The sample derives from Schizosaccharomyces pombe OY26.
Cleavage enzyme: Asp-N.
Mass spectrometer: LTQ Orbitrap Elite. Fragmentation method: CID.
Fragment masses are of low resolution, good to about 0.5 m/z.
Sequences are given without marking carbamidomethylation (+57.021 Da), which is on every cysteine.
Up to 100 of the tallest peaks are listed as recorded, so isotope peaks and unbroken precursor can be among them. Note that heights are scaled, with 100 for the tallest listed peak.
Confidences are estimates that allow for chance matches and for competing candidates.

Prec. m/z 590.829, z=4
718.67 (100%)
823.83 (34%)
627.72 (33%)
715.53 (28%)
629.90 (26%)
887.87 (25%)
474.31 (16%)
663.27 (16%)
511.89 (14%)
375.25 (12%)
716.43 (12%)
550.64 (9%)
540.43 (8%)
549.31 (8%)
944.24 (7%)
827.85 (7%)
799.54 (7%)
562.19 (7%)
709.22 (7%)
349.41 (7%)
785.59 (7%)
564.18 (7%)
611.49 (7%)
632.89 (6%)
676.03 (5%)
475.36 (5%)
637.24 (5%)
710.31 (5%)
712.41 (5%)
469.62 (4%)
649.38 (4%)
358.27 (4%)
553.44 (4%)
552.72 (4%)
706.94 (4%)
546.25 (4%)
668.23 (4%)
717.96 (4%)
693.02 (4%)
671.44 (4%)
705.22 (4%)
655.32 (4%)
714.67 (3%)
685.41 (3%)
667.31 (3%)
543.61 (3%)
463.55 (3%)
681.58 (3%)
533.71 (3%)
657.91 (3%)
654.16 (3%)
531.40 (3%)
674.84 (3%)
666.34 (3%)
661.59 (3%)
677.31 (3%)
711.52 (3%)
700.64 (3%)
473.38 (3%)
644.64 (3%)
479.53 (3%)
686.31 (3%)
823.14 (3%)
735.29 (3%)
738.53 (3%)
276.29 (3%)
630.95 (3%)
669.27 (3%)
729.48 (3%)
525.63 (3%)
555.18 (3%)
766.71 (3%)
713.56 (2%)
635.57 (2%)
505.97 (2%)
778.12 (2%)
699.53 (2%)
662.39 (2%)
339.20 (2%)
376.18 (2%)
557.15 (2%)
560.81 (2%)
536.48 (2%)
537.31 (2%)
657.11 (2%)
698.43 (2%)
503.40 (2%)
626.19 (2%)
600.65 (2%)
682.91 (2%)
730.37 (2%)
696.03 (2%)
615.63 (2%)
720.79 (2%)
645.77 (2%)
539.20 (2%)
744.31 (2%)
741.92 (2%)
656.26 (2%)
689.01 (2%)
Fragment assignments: y3 (375.25), y4 (474.31), y6 (715.53), b13+++ (511.89), b14++ (823.83), b15++ (887.87), b16+++ (629.90), b11-H2O++ (627.72), y12++ or b12++ (718.67), y3 isotope (376.18), y4 isotope (475.36), y6 isotope (716.43)
Top candidate: DTVKKHSEFISYPIQLVVTR [0.99]
Mods: none
Elemental formula: C108H174N28O31
Monoisotopic mass: 2359.2900 Da
Explained intensity: 48%
Bond coverage: 5 of 19
Protein: Heat shock protein 90 homolog (swo1, P41887)
Termini: one end was not made by the enzyme
Residues whose order the peaks leave open: D1-P13, V18-R20